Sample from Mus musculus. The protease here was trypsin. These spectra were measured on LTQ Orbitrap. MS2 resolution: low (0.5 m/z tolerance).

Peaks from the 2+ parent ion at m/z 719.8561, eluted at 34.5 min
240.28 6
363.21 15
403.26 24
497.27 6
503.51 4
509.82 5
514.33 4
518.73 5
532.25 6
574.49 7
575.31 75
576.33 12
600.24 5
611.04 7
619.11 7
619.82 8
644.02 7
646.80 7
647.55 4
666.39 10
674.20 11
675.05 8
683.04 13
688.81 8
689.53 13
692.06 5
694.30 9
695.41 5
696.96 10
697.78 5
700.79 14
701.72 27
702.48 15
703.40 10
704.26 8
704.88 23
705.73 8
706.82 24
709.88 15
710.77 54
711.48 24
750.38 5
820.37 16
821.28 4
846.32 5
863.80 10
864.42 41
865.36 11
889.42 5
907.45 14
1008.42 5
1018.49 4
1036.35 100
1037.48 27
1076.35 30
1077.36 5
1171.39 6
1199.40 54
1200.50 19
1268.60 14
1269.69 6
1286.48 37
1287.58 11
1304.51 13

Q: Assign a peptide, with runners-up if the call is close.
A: SIR[+6.0201]PDNMSEYSK[+6.0201], almost certain

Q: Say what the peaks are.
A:
240.28 → y2
363.21 → b3
403.26 → y3
514.33 → y4-18
532.25 → y4
575.31 → b5
576.33 → b5 isotope
619.11 → y5
619.82 → y10^2+
689.53 → b6
710.77 → p-18^2+
750.38 → y6
820.37 → b7
821.28 → b7 isotope
846.32 → y7-18
864.42 → y7
865.36 → y7 isotope
889.42 → b8-18
907.45 → b8
1008.42 → a9
1018.49 → b9-18
1036.35 → b9
1037.48 → b9 isotope
1076.35 → y9
1077.36 → y9 isotope
1199.40 → b10
1200.50 → b10 isotope
1268.60 → b11-18
1269.69 → b11-18 isotope
1286.48 → b11
1287.58 → b11 isotope